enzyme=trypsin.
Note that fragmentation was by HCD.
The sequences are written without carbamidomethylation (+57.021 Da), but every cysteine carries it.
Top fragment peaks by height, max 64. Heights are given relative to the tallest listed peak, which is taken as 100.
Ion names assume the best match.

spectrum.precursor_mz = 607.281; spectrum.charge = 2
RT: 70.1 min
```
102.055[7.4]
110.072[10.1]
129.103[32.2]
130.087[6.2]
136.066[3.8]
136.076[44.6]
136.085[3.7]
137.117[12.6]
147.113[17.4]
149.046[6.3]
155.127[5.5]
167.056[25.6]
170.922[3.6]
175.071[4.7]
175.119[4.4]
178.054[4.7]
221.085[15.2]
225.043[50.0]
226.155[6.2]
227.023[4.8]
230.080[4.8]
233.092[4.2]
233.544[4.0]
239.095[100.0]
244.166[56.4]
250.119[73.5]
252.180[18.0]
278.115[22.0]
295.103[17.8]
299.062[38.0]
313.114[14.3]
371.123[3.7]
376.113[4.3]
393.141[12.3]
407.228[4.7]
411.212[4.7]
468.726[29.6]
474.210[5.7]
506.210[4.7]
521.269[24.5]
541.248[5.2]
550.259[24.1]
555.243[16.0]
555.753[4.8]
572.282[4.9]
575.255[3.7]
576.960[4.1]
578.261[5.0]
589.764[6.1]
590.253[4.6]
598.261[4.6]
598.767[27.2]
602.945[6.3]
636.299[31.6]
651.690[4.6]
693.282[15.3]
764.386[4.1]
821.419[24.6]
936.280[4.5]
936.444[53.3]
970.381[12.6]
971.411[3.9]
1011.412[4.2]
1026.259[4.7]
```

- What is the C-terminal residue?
  It is lysine (K).

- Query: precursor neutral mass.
  That works out to 1212.547 Da: (m/z − 1.00728) × 2.

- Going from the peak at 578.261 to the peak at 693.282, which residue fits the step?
  Taking the difference yields 115.021, in agreement with asparagine (N) with deamidation, residue mass 115.027.

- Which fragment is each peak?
  y1 +K = 147.113 | y2 +P = 244.166 | y3 +Y = 407.228 | y4 +N = 521.269 | y5 +N(deam) = 636.299 | y6 +K = 764.386 | y7 +G = 821.419 | y7^2 = 411.212 | y8 +D = 936.444 | y8^2 = 468.726 | y9^2 +Y = 550.259 | b2 +NY = 278.115 | b3 +D = 393.141 | b5 +GK = 578.261 | b6 +N(deam) = 693.282 | b8 +NY = 970.381 | y1-18 = 129.103 | y1-17 = 130.087 | y2-18 = 226.155 | y9-18^2 = 541.248 | b3-17 = 376.113 | a2 = 250.119 | p-17^2 = 598.767 | Imm-Y = 136.076

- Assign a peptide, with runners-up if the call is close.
  - NYDGKN(deam)NYPK 99%

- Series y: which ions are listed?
  y1, y2, y3, y4, y5, y6, y7, y8 and y9.

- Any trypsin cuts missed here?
  Cleavage was missed after K5, for a total of 1.